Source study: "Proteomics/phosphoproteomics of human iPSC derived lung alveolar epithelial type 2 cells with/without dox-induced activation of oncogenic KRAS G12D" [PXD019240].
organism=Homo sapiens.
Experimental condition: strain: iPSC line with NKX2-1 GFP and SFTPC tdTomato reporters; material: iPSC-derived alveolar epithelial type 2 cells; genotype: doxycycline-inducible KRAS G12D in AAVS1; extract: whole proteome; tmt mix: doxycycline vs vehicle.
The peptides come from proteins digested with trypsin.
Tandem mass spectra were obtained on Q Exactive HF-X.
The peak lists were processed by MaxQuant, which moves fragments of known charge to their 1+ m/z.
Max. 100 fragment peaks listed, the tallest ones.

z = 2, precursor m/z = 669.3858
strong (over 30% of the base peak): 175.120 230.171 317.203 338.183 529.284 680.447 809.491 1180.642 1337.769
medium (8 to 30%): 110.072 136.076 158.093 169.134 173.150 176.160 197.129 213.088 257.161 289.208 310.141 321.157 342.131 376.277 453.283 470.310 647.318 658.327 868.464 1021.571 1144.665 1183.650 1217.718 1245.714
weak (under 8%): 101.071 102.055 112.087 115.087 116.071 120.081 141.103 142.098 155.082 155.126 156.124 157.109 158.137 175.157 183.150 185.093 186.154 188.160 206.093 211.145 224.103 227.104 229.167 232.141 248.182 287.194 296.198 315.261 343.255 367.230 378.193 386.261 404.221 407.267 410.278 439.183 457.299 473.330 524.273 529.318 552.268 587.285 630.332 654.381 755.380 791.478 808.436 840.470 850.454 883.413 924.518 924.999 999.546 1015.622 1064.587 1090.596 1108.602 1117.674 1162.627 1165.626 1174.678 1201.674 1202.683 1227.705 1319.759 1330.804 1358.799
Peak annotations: 175.120 is y(1), 470.310 is y(4), 680.447 is y(6), 809.491 is y(7), 924.518 is y(8), 1021.571 is y(9), 317.203 is b(1), 529.284 is b(3), 658.327 is b(4), 755.380 is b(5), 868.464 is b(6), 1064.587 is b(8), 157.109 is y(1)-H2O, 158.093 is y(1)-NH3, 257.161 is y(2)-NH3, 453.283 is y(4)-NH3, 791.478 is y(7)-H2O, 850.454 is b(6)-H2O, 289.208 is a(1), 386.261 is a(2), 630.332 is a(4), 840.470 is a(6), 1337.769 is parent, 296.198 is int PVV, 342.131 is int PDE, 407.267 is int PLPV, 439.183 is int PDEP, 552.268 is int PDEPL, 102.055 is imm E, 112.087 is imm R-NH3, 230.171 is whole tag
Suggested sequence: (tmt)-SPDEPLPVVR
Confidence in the match: 99%
Modifications: a TMT 6/10/11-plex tag on the N-terminus | Precursor mass error: +1.3 ppm | Explained intensity: 55% | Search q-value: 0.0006 | Protein: Probable ATP-dependent RNA helicase DDX28 (DDX28, Q9NUL7) | Protein positions: 28-37